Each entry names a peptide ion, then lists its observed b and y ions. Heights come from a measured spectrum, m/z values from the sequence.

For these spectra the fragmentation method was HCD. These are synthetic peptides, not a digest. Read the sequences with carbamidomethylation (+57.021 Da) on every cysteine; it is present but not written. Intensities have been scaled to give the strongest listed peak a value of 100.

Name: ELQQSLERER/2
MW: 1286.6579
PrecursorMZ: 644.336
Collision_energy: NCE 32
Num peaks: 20
175.119 100 y1
243.134 13 b2
304.162 20 y2
371.193 15 b3
395.214 4 y6(2+)
459.244 7 y7(2+)
460.263 34 y3
499.251 6 b4
523.273 35 y8(2+)
557.280 5 b9(2+)
579.815 87 y9(2+)
586.283 7 b5
699.367 4 b6
702.389 8 y5
789.421 21 y6
828.410 5 b7
917.480 13 y7
984.511 12 b8
1045.538 7 y8
1113.553 55 b9

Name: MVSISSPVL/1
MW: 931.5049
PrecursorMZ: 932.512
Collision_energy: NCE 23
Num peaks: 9
328.223 100 y3
415.255 47 y4
431.232 20 b4
502.287 18 y5
518.264 17 b5
605.296 64 b6
615.371 17 y6
702.403 21 y7
801.417 52 b8

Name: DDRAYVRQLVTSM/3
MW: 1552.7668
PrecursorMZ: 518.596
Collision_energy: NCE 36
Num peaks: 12
150.058 100 y1
237.090 56 y2
338.138 5 y3
387.162 4 b3
438.720 9 b7(2+)
502.749 24 b8(2+)
559.291 53 b9(2+)
608.825 51 b10(2+)
621.263 2 b5
659.349 42 b11(2+)
702.865 29 b12(2+)
720.331 1 b6